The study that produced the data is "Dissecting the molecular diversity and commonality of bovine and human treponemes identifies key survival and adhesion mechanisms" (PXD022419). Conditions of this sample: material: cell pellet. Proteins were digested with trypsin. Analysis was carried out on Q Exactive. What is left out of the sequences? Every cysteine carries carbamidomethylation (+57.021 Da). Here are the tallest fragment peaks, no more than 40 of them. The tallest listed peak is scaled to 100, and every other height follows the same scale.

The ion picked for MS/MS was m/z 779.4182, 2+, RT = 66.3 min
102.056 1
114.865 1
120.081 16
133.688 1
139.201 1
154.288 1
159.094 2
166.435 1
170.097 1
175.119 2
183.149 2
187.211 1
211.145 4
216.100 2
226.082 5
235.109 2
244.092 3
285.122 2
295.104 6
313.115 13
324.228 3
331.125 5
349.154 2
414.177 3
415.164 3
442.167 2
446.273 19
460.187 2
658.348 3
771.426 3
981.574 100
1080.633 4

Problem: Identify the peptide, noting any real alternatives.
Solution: {"ENSFVPLLPDSIAR": "99%"}

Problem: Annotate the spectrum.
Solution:
  102.056 a1
  120.081 imm. F
  175.119 y1
  183.149 PL-CO internal
  211.145 PL internal
  216.100 a2
  226.082 b2-H2O
  235.109 SF internal
  244.092 b2
  313.115 b3-H2O
  324.228 PLL internal
  331.125 b3
  446.273 y4
  460.187 b4-H2O
  658.348 y6
  771.426 y7
  981.574 y9
  1080.633 y10

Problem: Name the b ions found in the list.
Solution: b2 and b3.